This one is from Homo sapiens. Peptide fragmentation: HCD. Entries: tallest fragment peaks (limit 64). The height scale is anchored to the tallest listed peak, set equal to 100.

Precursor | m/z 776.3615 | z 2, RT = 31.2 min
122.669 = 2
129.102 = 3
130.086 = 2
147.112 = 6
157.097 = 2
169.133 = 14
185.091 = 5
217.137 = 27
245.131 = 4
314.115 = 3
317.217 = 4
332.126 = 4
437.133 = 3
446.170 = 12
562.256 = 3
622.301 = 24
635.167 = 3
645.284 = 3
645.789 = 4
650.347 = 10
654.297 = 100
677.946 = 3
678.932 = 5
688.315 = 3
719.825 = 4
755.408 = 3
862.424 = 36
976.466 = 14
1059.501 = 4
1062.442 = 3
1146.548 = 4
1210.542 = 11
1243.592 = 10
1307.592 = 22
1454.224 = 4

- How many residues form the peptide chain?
  The peptide is 14 residues long.

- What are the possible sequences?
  {"IMPSM(ox)NPDGFEAVK": "very high, 99%"}

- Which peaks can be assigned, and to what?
  129.10 [y1-H2O]; 130.09 [y1-NH3]; 147.11 [y1]; 157.10 [internal PS-CO]; 185.09 [internal PS]; 217.14 [a2]; 245.13 [b2]; 314.12 [internal PSM(ox)-H2O]; 317.22 [y3]; 332.13 [internal PSM(ox)]; 446.17 [internal PSM(ox)N]; 562.26 [y10 2+]; 622.30 [y12-CH4SO 2+]; 645.28 [y12-H2O 2+]; 645.79 [y12-NH3 2+]; 650.35 [y6]; 654.30 [y12 2+]; 719.83 [y13 2+]; 862.42 [y8]; 976.47 [y9]; 1059.50 [y10-CH4SO]; 1210.54 [y11]; 1243.59 [y12-CH4SO]; 1307.59 [y12]